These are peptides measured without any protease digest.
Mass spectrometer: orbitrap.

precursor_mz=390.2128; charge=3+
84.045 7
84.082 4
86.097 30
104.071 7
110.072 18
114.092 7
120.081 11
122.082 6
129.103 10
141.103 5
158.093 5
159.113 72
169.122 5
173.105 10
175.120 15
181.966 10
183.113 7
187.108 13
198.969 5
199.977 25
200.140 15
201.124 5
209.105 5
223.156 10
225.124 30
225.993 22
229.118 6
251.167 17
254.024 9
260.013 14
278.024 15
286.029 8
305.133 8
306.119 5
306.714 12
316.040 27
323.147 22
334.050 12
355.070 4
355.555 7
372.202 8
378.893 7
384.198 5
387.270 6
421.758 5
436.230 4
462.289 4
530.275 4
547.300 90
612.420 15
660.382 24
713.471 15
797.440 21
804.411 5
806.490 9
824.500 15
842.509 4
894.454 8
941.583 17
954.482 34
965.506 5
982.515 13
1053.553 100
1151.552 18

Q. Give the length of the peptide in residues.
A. Its length is 10 residues.

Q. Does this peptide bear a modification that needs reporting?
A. Negative.

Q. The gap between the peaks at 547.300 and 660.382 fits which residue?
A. The spacing of 113.082 matches leucine or isoleucine (L/I), whose residue mass is 113.084.

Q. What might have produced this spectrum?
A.
1. SVNAHIPQFR: 0.99

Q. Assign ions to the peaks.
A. {"y1": 175.120, "y4": 547.300, "y5": 660.382, "y6": 797.440, "y8": 982.515, "b2": 187.108, "y1-NH3": 158.093, "y4-NH3": 530.275, "y8-NH3": 965.506, "a2": 159.113, "int(NAH)": 323.147, "int(NAHI)": 436.230, "imm. Q-NH3": 84.045, "imm. L/I": 86.097, "imm. H": 110.072, "imm. F": 120.081}
Further peaks fit a co-eluting peptide: NLVETPKIVR (3+, m/z 390.24): y3 387.270, y5 612.420, y6 713.471, y7 842.509, y8 941.583